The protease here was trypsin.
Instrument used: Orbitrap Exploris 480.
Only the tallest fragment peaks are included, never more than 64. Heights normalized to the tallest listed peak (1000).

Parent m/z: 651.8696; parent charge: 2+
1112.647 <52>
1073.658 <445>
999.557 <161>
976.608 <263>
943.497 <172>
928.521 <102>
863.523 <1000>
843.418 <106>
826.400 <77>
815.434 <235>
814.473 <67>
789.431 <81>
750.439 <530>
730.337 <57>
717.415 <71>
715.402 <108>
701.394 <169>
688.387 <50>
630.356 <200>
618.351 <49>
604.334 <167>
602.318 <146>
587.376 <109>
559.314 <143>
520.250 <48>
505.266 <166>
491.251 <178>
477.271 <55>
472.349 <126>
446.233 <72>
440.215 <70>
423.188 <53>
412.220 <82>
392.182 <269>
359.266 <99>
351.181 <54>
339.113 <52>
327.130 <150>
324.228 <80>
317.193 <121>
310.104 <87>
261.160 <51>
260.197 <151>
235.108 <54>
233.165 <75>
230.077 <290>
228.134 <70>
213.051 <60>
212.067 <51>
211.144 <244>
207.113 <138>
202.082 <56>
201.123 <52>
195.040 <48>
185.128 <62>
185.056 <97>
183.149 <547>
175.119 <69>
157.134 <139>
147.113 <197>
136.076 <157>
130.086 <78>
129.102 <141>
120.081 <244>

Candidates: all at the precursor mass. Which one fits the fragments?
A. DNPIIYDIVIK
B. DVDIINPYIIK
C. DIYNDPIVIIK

A = DNPIIYDIVIK. A count of matched b and y ions gives 12 for A, 2 for B and 4 for C.

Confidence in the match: 99%
Ion assignments: 863.52 -> y7, 183.15 -> PI-CO internal, 750.44 -> y6, 1073.66 -> y9, 230.08 -> b2, 392.18 -> IYD internal, 976.61 -> y8, 211.14 -> PI internal, 147.11 -> y1, 491.25 -> YDIV internal, 505.27 -> IIYD internal, 136.08 -> immonium Y, 260.20 -> y2, 327.13 -> b3, 602.32 -> PIIYD internal, 129.10 -> y1-H2O, 472.35 -> y4, 587.38 -> y5, 715.40 -> PIIYDI internal, 359.27 -> y3, 310.10 -> b3-NH3, 412.22 -> a4, 324.23 -> PII internal, 130.09 -> y1-NH3, 440.22 -> b4, 213.05 -> b2-NH3, 202.08 -> a2, 423.19 -> b4-NH3, 212.07 -> b2-H2O